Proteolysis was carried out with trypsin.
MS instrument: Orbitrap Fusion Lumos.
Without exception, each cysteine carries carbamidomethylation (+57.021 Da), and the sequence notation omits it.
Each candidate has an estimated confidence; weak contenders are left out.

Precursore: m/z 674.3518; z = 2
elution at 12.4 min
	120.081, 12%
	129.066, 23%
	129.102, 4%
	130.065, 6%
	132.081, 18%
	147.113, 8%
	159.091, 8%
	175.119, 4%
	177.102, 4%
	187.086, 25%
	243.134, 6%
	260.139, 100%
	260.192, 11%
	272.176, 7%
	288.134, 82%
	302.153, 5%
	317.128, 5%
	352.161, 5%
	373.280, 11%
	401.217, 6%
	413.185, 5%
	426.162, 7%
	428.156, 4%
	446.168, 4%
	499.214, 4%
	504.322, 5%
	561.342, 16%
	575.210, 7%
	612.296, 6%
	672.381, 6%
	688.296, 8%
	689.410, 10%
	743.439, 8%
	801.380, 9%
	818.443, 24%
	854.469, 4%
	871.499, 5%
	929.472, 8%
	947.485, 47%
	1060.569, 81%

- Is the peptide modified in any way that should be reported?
  None to report.

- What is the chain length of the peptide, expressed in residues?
  Residue count: 11.

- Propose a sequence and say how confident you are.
  TWLEEQGMILK [0.99]

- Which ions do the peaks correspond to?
  147.113 y1 | 373.280 y3 | 504.322 y4 | 561.342 y5 | 818.443 y7 | 947.485 y8 | 1060.569 y9 | 288.134 b2 | 401.217 b3 | 129.102 y1-18 | 672.381 y6-17 | 929.472 y8-18 | 260.139 a2 | 243.134 int(LE) | 302.153 int(GMI) | 317.128 int(QGM) | 446.168 int(EQGM) | 159.091 imm(W)